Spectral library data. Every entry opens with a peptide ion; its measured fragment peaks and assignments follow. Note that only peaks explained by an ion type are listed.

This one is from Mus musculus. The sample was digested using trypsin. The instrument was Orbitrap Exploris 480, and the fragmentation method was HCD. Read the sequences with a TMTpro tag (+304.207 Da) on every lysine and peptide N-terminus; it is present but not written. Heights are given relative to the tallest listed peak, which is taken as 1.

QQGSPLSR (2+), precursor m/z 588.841
705.390;1.00 b_4
175.120;0.91 y_1
455.265;0.61 y_4-NH3
472.291;0.48 y_4
433.276;0.48 b_1
744.405;0.46 y_7
616.346;0.36 y_6
245.126;0.32 y_2-NH3
687.381;0.32 b_4-H2O
158.093;0.23 y_1-NH3
618.359;0.22 b_3
677.394;0.20 a_4
561.336;0.19 b_2
915.528;0.19 b_6
727.379;0.17 y_7-NH3
298.178;0.16 int SPL
579.835;0.15 prec-H2O^2+
305.216;0.13 cleaved tag
405.282;0.12 a_1
887.535;0.12 a_6
262.153;0.11 y_2
559.324;0.10 y_5
726.393;0.08 y_7-H2O
542.296;0.08 y_5-NH3
599.319;0.08 y_6-NH3
533.340;0.07 a_2
688.366;0.06 b_4-NH3
280.168;0.05 y_5^2+
355.200;0.05 int GSPL
802.440;0.05 b_5
Match confidence: 99%